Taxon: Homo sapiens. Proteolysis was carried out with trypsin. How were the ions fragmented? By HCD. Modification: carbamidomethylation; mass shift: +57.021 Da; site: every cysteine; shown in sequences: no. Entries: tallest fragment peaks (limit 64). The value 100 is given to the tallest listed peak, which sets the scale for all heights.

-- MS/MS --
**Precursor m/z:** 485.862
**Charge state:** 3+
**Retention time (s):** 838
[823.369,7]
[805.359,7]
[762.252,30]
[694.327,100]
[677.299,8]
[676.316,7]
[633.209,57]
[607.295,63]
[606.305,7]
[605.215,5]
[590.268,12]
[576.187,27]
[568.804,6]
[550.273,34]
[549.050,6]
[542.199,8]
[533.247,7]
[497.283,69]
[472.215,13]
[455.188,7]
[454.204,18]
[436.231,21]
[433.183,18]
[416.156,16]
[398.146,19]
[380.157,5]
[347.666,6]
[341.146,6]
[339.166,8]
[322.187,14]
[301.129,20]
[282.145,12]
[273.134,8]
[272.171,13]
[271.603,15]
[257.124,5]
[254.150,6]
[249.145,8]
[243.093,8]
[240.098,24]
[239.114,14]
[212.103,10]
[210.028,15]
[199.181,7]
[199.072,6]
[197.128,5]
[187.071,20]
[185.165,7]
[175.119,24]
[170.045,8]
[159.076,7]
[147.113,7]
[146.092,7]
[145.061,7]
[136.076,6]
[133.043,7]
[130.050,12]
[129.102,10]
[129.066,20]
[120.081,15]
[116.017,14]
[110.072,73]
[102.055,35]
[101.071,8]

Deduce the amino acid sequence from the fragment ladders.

The precursor at m/z 485.862 with charge 3+ has a neutral mass of 1454.564 Da.

We read the y series from the C-terminus, starting from water plus a proton (19.018):
y1 175.119: +156.101 = R
y2 322.187: +147.068 = F
y3 436.231: +114.044 = N
y4 550.273: +114.042 = N
y5 607.295: +57.022 = G
y6 694.327: +87.032 = S
y7 823.369: +129.042 = E
From the end of the y ladder to the whole peptide (MH+): 632.20 = a gap of unknown composition

Take a proton (1.007) as the start and read the b series from the N-terminus:
b2 301.129: +300.122 = tentatively H + Y, or N + W, order unknown
b3 416.156: +115.027 = D
b4 576.187: +160.031 = C(+57.02)
b5 633.209: +57.022 = G
b6 762.252: +129.043 = E

From these steps alone: <gap 300.122>DCGESGNNFR.

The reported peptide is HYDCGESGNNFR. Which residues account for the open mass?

300.122 Da is HY, whose residues add up to 300.122.
Whole peptide: calculated 1454.563 Da, measured 1454.564.

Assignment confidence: almost certain
Fragment assignments: 694.327 (y6), 110.072 (H immonium), 607.295 (y5), 633.209 (b5), 102.055 (E immonium), 550.273 (y4), 762.252 (b6), 576.187 (b4), 175.119 (y1), 436.231 (y3), 301.129 (b2), 187.071 (internal-GE), 398.146 (b3-H2O), 433.183 (internal-GNNF), 416.156 (b3), 120.081 (F immonium), 322.187 (y2), 590.268 (y5-NH3), 273.134 (a2), 677.299 (y6-NH3), 533.247 (y4-NH3), 159.076 (internal-GE-CO), 676.316 (y6-H2O), 805.359 (y7-H2O), 133.043 (C(cam) immonium), 145.061 (internal-SG), 823.369 (y7), 136.076 (Y immonium), 347.666 (y6++), 605.215 (a5)